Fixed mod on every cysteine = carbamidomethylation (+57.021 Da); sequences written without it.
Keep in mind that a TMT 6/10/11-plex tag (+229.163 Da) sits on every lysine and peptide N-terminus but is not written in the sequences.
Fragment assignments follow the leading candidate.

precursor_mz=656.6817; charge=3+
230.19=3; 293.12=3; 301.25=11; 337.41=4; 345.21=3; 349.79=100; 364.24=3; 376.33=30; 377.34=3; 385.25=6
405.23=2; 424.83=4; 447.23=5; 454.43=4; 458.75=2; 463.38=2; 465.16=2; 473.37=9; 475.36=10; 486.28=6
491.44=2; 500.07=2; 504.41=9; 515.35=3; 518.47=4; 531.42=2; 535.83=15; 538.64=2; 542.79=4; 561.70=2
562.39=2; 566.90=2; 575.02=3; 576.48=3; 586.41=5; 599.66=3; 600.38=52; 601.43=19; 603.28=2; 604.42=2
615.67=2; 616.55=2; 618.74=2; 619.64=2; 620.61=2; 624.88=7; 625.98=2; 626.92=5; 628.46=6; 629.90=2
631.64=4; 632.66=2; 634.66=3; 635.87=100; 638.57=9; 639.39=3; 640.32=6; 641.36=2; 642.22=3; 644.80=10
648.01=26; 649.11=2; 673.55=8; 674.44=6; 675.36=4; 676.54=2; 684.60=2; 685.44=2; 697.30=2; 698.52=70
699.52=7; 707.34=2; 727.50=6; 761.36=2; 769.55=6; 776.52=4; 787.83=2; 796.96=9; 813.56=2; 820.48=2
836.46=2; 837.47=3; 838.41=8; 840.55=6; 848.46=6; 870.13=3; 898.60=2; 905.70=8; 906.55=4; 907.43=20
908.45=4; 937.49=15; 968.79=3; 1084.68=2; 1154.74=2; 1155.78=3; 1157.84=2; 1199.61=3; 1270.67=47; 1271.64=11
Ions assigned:
mz,ion
376.33,y1
504.41,y3
301.25,y4++
698.52,y5
349.79,y5++
769.55,y6
898.60,y7
727.50,y11++
345.21,b1
515.35,b3
776.52,b5
907.43,b6
535.83,b7++
1199.61,b8
600.38,b8++
1270.67,b9
635.87,b9++
796.96,b13++
377.34,y1 isotope
699.52,y5 isotope
908.45,b6 isotope
1271.64,b9 isotope
Match: N[Deamidated]GLNFMYEAPPGAK
ID confidence: 98%
Molecular formula: C84[13C]8H140N18[15N]2O25S
Mass error: +0.2 ppm
Intensity explained: 61%
Backbone bonds with an ion: 10 of 13
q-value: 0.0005
Species: Homo sapiens
Stretches of unproven order: G2-L3, N4-F5, G12-A13

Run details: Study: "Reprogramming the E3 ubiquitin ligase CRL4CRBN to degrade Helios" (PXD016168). The sample comes from Homo sapiens. Sample details: run type: fraction series; strain: Jurkat; material: cells; health: T-cell acute lymphoblastic leukemia cell line; time: 4 hours; tmt channels: vehicle (DMSO) x3, ALV1 1 µM, ALV2 1 µM; fraction: 23. Enzymatic digestion was performed using trypsin. Recorded with CID fragmentation (instrument: Orbitrap Fusion Lumos). Fragments were measured at unit resolution, so match them within 0.5 m/z.